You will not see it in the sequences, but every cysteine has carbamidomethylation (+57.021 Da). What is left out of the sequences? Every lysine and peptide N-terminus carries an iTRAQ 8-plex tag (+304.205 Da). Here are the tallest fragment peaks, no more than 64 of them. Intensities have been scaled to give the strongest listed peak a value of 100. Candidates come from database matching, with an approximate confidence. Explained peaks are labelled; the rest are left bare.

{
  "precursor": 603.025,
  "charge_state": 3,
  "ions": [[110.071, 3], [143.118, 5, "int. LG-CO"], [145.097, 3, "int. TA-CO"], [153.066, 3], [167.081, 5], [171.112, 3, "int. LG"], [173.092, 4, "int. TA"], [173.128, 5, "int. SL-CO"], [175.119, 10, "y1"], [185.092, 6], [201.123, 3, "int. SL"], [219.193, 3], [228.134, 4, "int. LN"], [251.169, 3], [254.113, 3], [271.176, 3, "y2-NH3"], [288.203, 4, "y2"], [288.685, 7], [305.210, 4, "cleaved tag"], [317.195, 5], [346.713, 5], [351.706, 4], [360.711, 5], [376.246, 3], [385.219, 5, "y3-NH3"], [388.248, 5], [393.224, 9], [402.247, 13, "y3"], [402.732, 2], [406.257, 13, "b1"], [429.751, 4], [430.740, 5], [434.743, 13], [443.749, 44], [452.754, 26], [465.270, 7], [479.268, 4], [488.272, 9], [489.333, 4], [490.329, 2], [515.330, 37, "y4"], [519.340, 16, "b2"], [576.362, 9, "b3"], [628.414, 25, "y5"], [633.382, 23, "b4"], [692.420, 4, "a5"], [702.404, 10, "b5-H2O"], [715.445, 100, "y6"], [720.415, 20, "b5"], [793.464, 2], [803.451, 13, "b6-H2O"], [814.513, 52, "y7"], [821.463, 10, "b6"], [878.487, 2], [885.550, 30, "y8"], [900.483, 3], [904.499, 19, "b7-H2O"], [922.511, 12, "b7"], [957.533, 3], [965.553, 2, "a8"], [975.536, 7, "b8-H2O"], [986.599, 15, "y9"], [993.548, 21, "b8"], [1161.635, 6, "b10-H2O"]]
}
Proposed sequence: TLGGSTTAVSLLNLR [near certain, 99%]
Theoretical neutral mass: 1806.0518 Da
Matched intensity: 72%
Bonds covered: 14 of 14
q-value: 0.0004
Source protein: Amine oxidase domain-containing protein (PTTT1_LOCUS4330, A0A8J9X0M0)
Measured neutral mass: 1806.053 Da
Order not shown by the fragments: none

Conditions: The biological material was derived from Phaeodactylum tricornutum. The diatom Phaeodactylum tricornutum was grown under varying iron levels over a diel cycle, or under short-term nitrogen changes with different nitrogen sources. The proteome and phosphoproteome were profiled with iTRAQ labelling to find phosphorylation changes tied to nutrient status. Experimental condition: material: cells. The sample was digested using trypsin. The measurements were made on LTQ Orbitrap Velos.